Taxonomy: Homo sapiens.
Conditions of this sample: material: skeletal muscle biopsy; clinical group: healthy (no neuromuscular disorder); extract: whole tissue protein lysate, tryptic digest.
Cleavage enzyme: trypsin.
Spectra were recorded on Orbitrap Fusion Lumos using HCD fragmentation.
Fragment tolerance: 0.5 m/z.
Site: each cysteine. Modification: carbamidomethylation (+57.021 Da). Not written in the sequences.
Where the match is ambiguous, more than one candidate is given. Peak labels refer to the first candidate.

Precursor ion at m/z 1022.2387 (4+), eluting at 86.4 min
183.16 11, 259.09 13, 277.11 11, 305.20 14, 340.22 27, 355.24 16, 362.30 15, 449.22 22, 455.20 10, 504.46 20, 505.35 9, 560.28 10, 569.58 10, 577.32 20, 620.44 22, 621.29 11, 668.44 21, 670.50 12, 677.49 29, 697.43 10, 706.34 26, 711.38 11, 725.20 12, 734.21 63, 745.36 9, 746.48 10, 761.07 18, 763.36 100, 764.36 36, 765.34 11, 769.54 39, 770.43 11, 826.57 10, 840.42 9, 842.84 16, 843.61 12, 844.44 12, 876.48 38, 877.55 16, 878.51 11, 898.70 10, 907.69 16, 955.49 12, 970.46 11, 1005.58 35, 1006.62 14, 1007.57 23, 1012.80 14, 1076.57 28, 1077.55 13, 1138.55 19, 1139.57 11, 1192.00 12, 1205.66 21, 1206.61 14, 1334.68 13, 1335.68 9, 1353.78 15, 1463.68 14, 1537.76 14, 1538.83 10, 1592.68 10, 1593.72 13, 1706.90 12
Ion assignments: [(305.20, "y3"), (355.24, "b3"), (362.30, "y4"), (449.22, "y5"), (504.46, "b10²⁺"), (560.28, "y6-NH3"), (577.32, "y6"), (620.44, "b6 or b12²⁺"), (677.49, "b13²⁺"), (706.34, "y7"), (734.21, "b14²⁺"), (745.36, "y8-H2O"), (746.48, "b8-H2O"), (763.36, "y8"), (769.54, "b15²⁺"), (876.48, "y9"), (877.55, "y9 iso1"), (907.69, "b17²⁺"), (1005.58, "y10"), (1006.62, "y10 iso1"), (1007.57, "b10"), (1076.57, "y11"), (1077.55, "y11 iso1"), (1138.55, "b11"), (1139.57, "b11 iso1"), (1205.66, "y12"), (1206.61, "y12 iso1"), (1334.68, "y13"), (1353.78, "b13"), (1463.68, "y14"), (1537.76, "b15"), (1538.83, "b15 iso1"), (1592.68, "y15")]
Peptide matches: {"RPTPPASGNEMTNLAFELDPLELEEEEAELGEQSGSAK": "99%"}
Modifications: none
Formula: C173H273N45O67S
Theoretical neutral mass: 4084.9059 Da
Mass error: +4.8 ppm
Intensity explained: 65%
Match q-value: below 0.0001
Organism: Homo sapiens
Neutral mass: 4084.926 Da